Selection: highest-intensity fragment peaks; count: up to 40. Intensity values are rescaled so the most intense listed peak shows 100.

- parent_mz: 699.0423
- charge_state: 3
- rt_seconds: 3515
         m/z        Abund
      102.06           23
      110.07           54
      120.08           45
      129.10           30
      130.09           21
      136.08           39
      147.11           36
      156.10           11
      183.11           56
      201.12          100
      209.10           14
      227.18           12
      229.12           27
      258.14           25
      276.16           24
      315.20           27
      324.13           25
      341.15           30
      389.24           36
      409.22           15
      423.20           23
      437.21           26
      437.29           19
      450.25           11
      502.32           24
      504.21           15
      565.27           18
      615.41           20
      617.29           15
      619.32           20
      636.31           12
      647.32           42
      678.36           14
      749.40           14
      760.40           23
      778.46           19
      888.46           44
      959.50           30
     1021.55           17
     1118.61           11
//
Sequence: EVIDAHLQAPNEYLILEK (secure, 99%)
Error: +2.6 ppm | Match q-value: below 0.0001
Fragment ions: {"102.06": "a1", "110.07": "Imm-H", "129.10": "y1-H2O", "130.09": "y1-NH3", "136.08": "Imm-Y", "147.11": "y1", "201.12": "a2", "209.10": "internal-AH", "227.18": "internal-LI", "229.12": "b2", "258.14": "y2-H2O", "276.16": "y2", "324.13": "internal-DAH", "341.15": "internal-PNE", "389.24": "y3", "437.21": "internal-IDAH", "450.25": "internal-AHLQ", "502.32": "y4", "504.21": "internal-PNEY", "615.41": "y5", "617.29": "internal-PNEYL", "647.32": "b6-H2O", "760.40": "b7-H2O", "778.46": "y6", "888.46": "b8-H2O", "959.50": "b9-H2O", "1021.55": "y8", "1118.61": "y9"}

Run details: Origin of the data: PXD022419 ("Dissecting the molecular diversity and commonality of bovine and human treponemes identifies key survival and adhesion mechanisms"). Recorded for this sample: material: cell pellet. Protease used: trypsin. MS/MS acquired on Q Exactive.